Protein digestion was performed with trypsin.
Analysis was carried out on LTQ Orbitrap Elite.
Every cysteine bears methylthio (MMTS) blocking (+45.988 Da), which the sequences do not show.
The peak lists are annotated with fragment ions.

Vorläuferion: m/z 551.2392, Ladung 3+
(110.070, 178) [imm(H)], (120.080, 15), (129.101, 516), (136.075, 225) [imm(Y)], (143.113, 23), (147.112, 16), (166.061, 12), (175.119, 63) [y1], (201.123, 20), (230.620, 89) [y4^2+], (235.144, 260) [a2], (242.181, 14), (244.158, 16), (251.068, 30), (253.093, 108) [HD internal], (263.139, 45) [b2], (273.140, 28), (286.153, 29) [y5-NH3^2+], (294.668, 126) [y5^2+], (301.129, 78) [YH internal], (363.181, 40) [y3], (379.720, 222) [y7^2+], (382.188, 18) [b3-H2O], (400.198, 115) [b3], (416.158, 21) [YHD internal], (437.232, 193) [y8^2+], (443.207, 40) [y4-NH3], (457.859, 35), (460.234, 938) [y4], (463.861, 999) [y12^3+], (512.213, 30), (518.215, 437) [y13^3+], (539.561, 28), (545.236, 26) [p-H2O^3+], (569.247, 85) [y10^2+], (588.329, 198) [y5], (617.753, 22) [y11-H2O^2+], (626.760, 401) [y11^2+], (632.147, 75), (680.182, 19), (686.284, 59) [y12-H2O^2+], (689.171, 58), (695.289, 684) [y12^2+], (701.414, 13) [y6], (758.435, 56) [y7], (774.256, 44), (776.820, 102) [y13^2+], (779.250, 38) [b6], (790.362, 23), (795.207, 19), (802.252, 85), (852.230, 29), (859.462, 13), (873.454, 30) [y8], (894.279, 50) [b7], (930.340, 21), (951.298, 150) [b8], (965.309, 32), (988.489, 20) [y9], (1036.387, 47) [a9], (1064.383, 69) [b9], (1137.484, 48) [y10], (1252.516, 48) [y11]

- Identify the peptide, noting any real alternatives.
  VYHDCDDGIKPGMR [very strong]